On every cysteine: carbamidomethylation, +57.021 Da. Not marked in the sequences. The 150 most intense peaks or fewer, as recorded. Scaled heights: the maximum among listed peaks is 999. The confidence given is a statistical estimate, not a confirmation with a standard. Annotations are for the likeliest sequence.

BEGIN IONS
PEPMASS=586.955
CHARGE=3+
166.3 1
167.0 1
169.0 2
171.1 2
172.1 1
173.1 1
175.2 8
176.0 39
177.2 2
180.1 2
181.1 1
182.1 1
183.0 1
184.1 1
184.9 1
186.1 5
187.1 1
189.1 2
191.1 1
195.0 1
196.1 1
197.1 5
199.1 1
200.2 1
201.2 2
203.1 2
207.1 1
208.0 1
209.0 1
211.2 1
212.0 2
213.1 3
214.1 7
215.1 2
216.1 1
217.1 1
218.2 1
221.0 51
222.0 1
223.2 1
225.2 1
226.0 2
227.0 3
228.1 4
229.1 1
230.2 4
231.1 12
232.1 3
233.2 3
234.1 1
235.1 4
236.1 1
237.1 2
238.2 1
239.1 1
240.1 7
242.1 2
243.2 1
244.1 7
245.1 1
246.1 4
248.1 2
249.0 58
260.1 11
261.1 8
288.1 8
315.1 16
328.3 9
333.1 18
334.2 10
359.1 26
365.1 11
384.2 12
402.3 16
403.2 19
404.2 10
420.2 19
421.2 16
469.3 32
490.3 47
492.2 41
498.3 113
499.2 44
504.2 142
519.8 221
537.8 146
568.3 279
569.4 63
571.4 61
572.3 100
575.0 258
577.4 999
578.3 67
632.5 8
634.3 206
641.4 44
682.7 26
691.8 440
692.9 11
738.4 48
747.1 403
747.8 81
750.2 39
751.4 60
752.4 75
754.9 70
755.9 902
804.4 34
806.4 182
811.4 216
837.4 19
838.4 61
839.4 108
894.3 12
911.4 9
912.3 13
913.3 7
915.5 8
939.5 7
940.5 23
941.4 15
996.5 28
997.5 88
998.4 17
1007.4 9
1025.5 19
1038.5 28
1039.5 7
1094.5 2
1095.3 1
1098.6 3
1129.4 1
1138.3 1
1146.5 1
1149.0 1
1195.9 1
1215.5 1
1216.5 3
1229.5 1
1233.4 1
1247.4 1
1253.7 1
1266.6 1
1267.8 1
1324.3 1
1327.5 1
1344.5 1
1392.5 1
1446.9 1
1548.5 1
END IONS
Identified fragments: 221.0 is a2, 249.0 is b2, 359.1 is b3-18, 469.3 is b8-18^2+, 492.2 is b4, 498.3 is y12-18^3+, 504.2 is y12^3+, 519.8 is y8^2+, 537.8 is y13^3+, 575.0 is y9-18^2+, 634.3 is y10^2+, 641.4 is y5, 691.8 is y11^2+, 747.1 is y12-18^2+, 755.9 is y12^2+, 804.4 is y6, 806.4 is y13^2+, 1038.5 is y8, 1039.5 is y8 13C
Proposed sequence: FTQDTQPHYIYSPR(+6.02)
Probability: 99%
Mods: a heavy SILAC label on R14 | Chemical formula: C74[13C]6H113N21O24 | Monoisotopic mass: 1757.8469 Da | Matched intensity: 52% | Bonds covered: 7 of 13 | Protein's organism: Homo sapiens | Order taken from the database: T5-Q6, P7-H8, I10-R14

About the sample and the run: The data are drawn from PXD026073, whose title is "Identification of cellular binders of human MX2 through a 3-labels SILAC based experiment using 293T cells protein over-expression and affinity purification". Biological source: Homo sapiens. The protease used was trypsin. Note that the instrument was LTQ Orbitrap Velos. Low-resolution MS/MS; allow 0.5 m/z on fragment masses.